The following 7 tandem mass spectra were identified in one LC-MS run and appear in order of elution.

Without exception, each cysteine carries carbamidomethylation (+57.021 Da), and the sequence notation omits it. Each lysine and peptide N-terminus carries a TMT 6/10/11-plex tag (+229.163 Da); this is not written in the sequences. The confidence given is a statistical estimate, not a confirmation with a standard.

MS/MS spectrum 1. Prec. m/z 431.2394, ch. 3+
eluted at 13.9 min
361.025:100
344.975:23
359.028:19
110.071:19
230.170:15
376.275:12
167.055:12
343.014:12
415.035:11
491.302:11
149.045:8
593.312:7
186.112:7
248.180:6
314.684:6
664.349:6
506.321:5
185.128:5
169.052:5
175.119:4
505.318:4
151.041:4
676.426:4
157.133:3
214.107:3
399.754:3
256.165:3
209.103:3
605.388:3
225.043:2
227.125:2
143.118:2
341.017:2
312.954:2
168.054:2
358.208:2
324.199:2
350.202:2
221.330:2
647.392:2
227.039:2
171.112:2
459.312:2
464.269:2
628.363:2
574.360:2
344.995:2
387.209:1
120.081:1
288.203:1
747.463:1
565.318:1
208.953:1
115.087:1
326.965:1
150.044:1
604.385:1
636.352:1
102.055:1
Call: SFEAHDK (prob. 99%)
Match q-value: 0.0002
Fragment annotation: 376.275: y1, 491.302: y2, 628.363: y3, 314.684: y3^2+, 350.202: y4^2+, 464.269: b2, 593.312: b3, 664.349: b4, 565.318: a3, 636.352: a4, 102.055: E immonium, 110.071: H immonium, 120.081: F immonium, 230.170: cleaved tag

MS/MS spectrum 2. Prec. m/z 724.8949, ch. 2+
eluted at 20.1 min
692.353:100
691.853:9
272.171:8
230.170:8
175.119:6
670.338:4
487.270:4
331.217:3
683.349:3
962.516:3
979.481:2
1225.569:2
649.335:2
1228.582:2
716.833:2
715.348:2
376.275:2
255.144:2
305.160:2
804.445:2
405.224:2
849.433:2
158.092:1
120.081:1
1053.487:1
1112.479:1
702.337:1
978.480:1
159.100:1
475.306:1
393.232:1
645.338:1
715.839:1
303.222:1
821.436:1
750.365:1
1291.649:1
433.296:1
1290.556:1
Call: AADGTPAMEK (prob. 90%)
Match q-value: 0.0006
Fragment annotation: 376.275: y1, 804.445: y5, 962.516: y7, 487.270: b3, 645.338: b5, 230.170: cleaved tag

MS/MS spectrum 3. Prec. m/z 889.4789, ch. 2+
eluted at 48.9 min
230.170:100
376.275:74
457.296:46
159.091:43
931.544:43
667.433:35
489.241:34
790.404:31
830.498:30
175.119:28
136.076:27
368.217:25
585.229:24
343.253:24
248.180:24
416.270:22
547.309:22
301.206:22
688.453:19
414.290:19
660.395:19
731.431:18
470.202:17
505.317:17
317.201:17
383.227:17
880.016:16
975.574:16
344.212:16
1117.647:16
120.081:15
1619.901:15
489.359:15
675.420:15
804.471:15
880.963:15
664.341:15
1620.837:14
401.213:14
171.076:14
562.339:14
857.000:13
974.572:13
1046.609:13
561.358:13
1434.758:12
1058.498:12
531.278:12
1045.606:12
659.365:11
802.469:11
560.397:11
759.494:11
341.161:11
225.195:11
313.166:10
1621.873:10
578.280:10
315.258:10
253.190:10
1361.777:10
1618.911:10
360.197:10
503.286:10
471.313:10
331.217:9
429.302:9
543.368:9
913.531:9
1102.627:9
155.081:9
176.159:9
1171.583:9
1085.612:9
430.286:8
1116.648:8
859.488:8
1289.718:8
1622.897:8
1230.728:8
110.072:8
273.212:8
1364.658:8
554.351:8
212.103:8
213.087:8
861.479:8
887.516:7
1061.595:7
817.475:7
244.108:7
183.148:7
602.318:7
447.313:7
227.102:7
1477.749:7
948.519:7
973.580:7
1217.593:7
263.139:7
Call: ALFQQMILDENAR (prob. 90%)
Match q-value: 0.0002; Organism: Oceanidesulfovibrio marinus
Fragment annotation: 175.119: y1, 360.197: y3, 489.241: y4, 1217.593: y10, 1364.658: y11, 1477.749: y12, 301.206: b1, 414.290: b2, 561.358: b3, 817.475: b5, 948.519: b6, 1061.595: b7, 1289.718: b9, 273.212: a1, 880.963: parent-NH3^2+, 120.081: F immonium, 230.170: cleaved tag

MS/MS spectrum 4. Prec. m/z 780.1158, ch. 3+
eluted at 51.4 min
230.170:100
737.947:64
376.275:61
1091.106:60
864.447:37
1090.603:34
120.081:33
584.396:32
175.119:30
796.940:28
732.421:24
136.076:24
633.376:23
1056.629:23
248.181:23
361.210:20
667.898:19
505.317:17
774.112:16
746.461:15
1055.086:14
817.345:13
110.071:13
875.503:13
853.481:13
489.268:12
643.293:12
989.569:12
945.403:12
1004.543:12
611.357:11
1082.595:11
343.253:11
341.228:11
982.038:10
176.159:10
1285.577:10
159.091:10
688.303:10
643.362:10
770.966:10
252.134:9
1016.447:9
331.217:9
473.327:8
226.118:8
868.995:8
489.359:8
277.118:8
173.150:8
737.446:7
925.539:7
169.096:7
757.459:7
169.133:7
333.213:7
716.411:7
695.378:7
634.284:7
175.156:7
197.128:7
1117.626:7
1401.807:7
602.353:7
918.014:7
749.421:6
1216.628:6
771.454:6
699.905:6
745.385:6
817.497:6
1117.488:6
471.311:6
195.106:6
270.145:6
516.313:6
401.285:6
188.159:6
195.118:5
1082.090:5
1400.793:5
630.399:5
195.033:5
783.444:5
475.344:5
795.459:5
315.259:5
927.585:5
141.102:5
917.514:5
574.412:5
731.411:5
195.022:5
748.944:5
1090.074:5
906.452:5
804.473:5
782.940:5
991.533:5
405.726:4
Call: MQLFDKLEEIQEK (prob. 99%)
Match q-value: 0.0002; Organism: Oceanidesulfovibrio marinus
Fragment annotation: 376.275: y1, 505.317: y2, 633.376: y3, 746.461: y4, 875.503: y5, 1004.543: y6, 1117.626: y7, 737.947: y8^2+, 795.459: y9^2+, 868.995: y10^2+, 925.539: y11^2+, 989.569: y12^2+, 361.210: b1, 489.268: b2, 602.353: b3, 749.421: b4, 864.447: b5, 611.357: b6^2+, 667.898: b7^2+, 732.421: b8^2+, 796.940: b9^2+, 853.481: b10^2+, 917.514: b11^2+, 982.038: b12^2+, 731.411: b4-H2O, 333.213: a1, 774.112: parent-H2O^3+, 120.081: F immonium, 230.170: cleaved tag, 918.014: b11^2+ isotope

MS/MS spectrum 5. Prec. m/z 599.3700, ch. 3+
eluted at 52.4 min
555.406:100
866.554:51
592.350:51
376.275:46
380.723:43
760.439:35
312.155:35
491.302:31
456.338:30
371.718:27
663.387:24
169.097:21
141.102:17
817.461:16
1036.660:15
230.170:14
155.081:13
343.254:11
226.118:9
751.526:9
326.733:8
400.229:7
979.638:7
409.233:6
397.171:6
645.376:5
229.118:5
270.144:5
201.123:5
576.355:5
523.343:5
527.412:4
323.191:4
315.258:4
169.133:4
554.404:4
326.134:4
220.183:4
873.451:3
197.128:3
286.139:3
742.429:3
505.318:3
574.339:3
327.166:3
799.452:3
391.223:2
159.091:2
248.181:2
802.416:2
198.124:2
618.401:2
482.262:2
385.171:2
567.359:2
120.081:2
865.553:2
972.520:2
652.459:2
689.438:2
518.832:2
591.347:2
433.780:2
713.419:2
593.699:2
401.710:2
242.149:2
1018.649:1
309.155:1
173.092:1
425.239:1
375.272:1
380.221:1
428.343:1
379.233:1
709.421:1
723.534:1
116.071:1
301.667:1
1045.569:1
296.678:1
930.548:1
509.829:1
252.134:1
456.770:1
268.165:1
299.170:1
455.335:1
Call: ILVPVDLGPATDK (prob. 99%)
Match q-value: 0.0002
Fragment annotation: 376.275: y1, 491.302: y2, 592.350: y3, 296.678: y3^2+, 663.387: y4, 760.439: y5, 380.723: y5^2+, 817.461: y6, 409.233: y6^2+, 930.548: y7, 1045.569: y8, 343.254: b1, 456.338: b2, 555.406: b3, 652.459: b4, 751.526: b5, 866.554: b6, 979.638: b7, 1036.660: b8, 574.339: y3-H2O, 645.376: y4-H2O, 323.191: y4-H2O^2+, 742.429: y5-H2O, 371.718: y5-H2O^2+, 799.452: y6-H2O, 400.229: y6-H2O^2+, 456.770: y7-H2O^2+, 1018.649: b8-H2O, 315.258: a1, 428.343: a2, 527.412: a3, 723.534: a5, 593.699: parent-NH3^3+, 141.102: internal-PA-CO, 155.081: internal-GP, 169.097: internal-PA, 169.133: internal-VP-CO, 173.092: internal-AT, 197.128: internal-VP, 201.123: internal-DL-CO, 226.118: internal-GPA, 229.118: internal-DL, 252.134: internal-PAT-H2O, 268.165: internal-LGP, 270.144: internal-PAT, 286.139: internal-DLG, 312.155: internal-PVD, 327.166: internal-GPAT, 385.171: internal-PATD, 425.239: internal-PVDL, 482.262: internal-PVDLG, 230.170: cleaved tag
Likely also present: ELSQDAVLWFK (3+, m/z 598.68): 523.343: y2, 709.421: y3, 802.416: b5, 873.451: b6, 972.520: b7

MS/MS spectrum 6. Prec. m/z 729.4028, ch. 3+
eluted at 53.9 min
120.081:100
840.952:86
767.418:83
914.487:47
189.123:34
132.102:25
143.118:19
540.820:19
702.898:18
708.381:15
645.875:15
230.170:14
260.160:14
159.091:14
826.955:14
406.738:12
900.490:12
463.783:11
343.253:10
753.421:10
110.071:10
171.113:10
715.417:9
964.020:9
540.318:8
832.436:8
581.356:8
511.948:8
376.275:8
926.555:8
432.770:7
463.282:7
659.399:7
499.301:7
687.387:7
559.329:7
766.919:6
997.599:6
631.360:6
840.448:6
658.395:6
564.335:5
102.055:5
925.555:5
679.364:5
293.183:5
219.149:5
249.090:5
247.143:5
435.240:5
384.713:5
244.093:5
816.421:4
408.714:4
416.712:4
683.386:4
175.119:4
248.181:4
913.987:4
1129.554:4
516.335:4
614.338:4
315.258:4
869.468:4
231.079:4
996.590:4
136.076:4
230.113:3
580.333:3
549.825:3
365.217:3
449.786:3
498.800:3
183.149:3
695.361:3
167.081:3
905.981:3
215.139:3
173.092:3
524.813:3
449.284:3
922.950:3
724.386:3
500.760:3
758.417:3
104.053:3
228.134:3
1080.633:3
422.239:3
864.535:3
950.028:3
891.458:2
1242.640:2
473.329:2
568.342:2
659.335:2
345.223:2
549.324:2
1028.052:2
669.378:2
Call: YNKPSLENEFFVAGI (prob. 99%)
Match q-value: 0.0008; Organism: Oceanidesulfovibrio marinus
Fragment annotation: 132.102: y1, 189.123: y2, 260.160: y3, 864.535: b3, 432.770: b3^2+, 524.813: b5^2+, 581.356: b6^2+, 645.875: b7^2+, 702.898: b8^2+, 767.418: b9^2+, 840.952: b10^2+, 914.487: b11^2+, 964.020: b12^2+, 1028.052: b14^2+, 171.113: y2-H2O, 758.417: b9-H2O^2+, 832.436: b10-NH3^2+, 905.981: b11-NH3^2+, 219.149: internal-FV-CO, 228.134: internal-VAG, 244.093: internal-EN, 247.143: internal-FV, 102.055: E immonium, 120.081: F immonium, 136.076: Y immonium, 230.170: cleaved tag
Likely also present: LPENWMEILHDGM[+15.9949]K (3+, m/z 729.72): 376.275: y1, 580.333: y3, 695.361: y4, 869.468: b5, 1129.554: b7, 1242.640: b8

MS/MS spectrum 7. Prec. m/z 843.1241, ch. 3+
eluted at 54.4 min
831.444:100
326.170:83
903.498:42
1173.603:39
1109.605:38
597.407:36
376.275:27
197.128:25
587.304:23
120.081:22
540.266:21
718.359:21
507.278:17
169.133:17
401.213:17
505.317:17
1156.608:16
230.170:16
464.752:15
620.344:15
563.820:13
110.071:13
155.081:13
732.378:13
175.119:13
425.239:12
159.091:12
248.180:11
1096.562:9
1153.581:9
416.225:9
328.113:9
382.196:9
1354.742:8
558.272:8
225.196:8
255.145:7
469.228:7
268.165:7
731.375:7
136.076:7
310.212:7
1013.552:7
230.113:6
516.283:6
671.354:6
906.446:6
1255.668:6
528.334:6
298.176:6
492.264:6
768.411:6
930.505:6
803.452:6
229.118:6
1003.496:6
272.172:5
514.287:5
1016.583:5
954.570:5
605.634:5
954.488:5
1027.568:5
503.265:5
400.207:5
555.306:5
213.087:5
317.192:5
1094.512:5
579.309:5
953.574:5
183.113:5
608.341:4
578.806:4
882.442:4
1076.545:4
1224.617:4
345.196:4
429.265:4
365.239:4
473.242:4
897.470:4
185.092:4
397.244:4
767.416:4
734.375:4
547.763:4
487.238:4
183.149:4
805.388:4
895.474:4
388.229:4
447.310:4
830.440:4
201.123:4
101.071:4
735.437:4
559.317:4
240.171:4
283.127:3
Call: DFPEIPVEVVPGITAM[+15.9949]QAAAAR (prob. 99%)
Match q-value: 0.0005; Organism: Oceanidesulfovibrio marinus
Fragment annotation: 175.119: y1, 317.192: y3, 388.229: y4, 906.446: y9, 1076.545: y11, 1173.603: y12, 587.304: y12^2+, 345.196: b1, 492.264: b2, 718.359: b4, 831.444: b5, 1027.568: b7, 1156.608: b8, 1255.668: b9, 1354.742: b10, 1109.605: y12-CH4SO, 555.306: y12-CH4SO^2+, 803.452: a5, 268.165: internal-PGI, 310.212: internal-IPV, 326.170: internal-PVE, 425.239: internal-PVEV, 101.071: Q immonium, 120.081: F immonium, 230.170: cleaved tag

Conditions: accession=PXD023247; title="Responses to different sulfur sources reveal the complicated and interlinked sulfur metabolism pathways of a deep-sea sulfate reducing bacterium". This sample is of Oceanidesulfovibrio marinus origin. Recorded for this sample: run type: fraction series; strain: CS1; material: cells. Digestion: trypsin. Data were collected with HCD fragmentation on Q Exactive Plus.